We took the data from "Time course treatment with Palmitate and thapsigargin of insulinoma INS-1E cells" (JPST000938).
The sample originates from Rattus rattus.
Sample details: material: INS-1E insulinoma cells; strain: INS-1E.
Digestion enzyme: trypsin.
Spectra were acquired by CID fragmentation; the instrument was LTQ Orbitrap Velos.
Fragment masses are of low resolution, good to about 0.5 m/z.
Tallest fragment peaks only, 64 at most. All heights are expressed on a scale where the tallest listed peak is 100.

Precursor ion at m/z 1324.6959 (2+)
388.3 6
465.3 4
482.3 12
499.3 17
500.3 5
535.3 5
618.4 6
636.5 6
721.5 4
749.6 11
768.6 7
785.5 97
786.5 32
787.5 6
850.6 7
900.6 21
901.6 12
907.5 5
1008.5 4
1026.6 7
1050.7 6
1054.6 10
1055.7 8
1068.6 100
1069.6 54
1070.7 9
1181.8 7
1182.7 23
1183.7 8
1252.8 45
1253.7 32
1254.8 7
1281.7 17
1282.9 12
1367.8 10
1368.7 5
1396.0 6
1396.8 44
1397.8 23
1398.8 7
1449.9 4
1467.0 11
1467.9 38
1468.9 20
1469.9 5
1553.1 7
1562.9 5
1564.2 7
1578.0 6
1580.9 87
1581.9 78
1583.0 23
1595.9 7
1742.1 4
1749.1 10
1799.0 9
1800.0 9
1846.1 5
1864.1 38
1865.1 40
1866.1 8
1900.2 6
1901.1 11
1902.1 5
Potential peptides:
- [iTRAQ8plex]-TETITGFQVDAIPAN[Deamidated]GQTPVQR [0.98]
Calculated monoisotopic mass: 2647.3760 Da | Precursor mass error: +0.5 ppm | Matched intensity: 89% | Bond coverage: 14 of 21 | Precursor neutral mass: 2647.377 Da | Residues whose order the peaks leave open: T1-E2, P13-A14, G16-T18, P19-R22
Fragment ions: 482.3 (y4-NH3) | 499.3 (y4) | 500.3 (y4 iso1) | 535.3 (b2) | 618.4 (b3-H2O) | 636.5 (b3) | 721.5 (a4) | 749.6 (b4) | 768.6 (y7-NH3) | 785.5 (y7) | 786.5 (y7 iso1) | 850.6 (b5) | 900.6 (y8) | 901.6 (y8 iso1) | 907.5 (b6) | 1026.6 (a7) | 1050.7 (y10-H2O) | 1054.6 (b7) | 1055.7 (b7 iso1) | 1068.6 (y10) | 1069.6 (y10 iso1) | 1181.8 (y11) | 1182.7 (b8) | 1183.7 (b8 iso1) | 1252.8 (y12) | 1253.7 (y12 iso1) | 1281.7 (b9) | 1282.9 (b9 iso1) | 1367.8 (y13) | 1396.8 (b10) | 1397.8 (b10 iso1) | 1467.0 (y14) | 1467.9 (b11) | 1468.9 (b11 iso1) | 1562.9 (b12-H2O) | 1578.0 (y15-NH3) | 1580.9 (b12) | 1581.9 (b12 iso1) | 1742.1 (y16) | 1749.1 (b14) | 1799.0 (y17) | 1800.0 (y17 iso1) | 1846.1 (b15-H2O) | 1864.1 (b15) | 1865.1 (b15 iso1) | 1900.2 (y18)